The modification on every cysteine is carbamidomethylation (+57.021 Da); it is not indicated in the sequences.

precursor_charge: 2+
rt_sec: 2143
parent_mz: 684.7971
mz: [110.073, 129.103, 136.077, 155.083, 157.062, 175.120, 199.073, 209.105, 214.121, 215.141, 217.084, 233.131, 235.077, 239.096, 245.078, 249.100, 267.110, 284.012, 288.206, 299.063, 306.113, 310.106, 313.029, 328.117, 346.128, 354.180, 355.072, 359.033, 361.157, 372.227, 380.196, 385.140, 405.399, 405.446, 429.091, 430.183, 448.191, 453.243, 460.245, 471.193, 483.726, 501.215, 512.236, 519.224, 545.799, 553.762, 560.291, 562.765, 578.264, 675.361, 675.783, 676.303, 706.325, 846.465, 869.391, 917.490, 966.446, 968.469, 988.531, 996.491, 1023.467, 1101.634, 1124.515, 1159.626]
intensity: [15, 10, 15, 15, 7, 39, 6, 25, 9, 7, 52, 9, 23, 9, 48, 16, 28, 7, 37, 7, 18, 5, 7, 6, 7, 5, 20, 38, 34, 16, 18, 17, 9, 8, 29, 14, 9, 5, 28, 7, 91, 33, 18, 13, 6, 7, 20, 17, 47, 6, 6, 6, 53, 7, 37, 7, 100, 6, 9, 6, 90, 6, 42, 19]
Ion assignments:
m/z 175.12: y1 +R
m/z 288.21: y2 +I
m/z 706.33: y5 +ECE
m/z 869.39: y6 +Y
m/z 966.45: y7 +P
m/z 483.73: y7++
m/z 1023.47: y8 +G
m/z 512.24: y8++
m/z 1124.52: y9 +T
m/z 562.77: y9++
m/z 245.08: b2 +N[Deamidated]E
m/z 346.13: b3 +T
m/z 553.76: y9-H2O++
m/z 328.12: b3-H2O
m/z 385.14: b4-H2O
m/z 217.08: a2
m/z 155.08: internal-GP
m/z 136.08: immonium Y
Interpretation: N[Deamidated]ETGPYECEIR (0.99)
Explained intensity: 52%
Bonds covered: 7 of 10
Source protein: Pregnancy-specific beta-1-glycoprotein 5 (PSG5, Q15238)
Protein positions: 210-220
Species: Homo sapiens
Precursor neutral mass: 1367.580 Da
Order not shown by the fragments: N1-E2, E7-E9

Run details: The sample comes from Homo sapiens. Protein cleavage by trypsin. Ion dissociation was performed by HCD.